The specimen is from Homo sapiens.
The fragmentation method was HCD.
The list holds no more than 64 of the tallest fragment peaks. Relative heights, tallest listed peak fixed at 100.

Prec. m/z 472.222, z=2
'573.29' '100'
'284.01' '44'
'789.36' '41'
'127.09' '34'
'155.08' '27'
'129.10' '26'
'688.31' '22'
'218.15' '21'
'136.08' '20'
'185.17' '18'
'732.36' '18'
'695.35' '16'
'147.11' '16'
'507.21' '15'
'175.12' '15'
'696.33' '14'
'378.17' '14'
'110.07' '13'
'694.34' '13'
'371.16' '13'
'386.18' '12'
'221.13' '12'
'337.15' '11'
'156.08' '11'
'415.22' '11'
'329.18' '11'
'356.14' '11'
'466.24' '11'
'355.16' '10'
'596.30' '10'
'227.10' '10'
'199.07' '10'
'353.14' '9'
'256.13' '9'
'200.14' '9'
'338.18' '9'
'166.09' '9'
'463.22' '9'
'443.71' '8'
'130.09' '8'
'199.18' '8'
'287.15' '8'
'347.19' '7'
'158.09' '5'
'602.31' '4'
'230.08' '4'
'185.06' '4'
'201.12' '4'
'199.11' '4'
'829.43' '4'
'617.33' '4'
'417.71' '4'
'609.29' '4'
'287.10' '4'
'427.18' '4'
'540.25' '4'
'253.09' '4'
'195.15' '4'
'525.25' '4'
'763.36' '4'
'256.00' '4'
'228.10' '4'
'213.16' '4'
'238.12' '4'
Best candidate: GPTDPEEAK
Confidence: 99%
Molecular formula: C39H62N10O17; Matched intensity: 53%; Backbone bonds with an ion: 7 of 8; Residues whose order the peaks leave open: P5-E6
Peaks accounted for:
ion	m/z
y1+	147.11
y2+	218.15
y3+	347.19
y5+	573.29
y5++	287.15
y6+	688.31
y7+	789.36
y8++	443.71
b2+	155.08
b3+	256.13
b4+	371.16
y1-H2O+	129.10
y1-NH3+	130.09
y2-H2O+	200.14
y2-NH3+	201.12
y3-H2O+	329.18
y7-H2O++	386.18
b3-H2O+	238.12
b4-H2O+	353.14
a2+	127.09
prec-H2O++	463.22
internal PT	199.11
internal PE	227.10
internal PEE	356.14
internal PEEA	427.18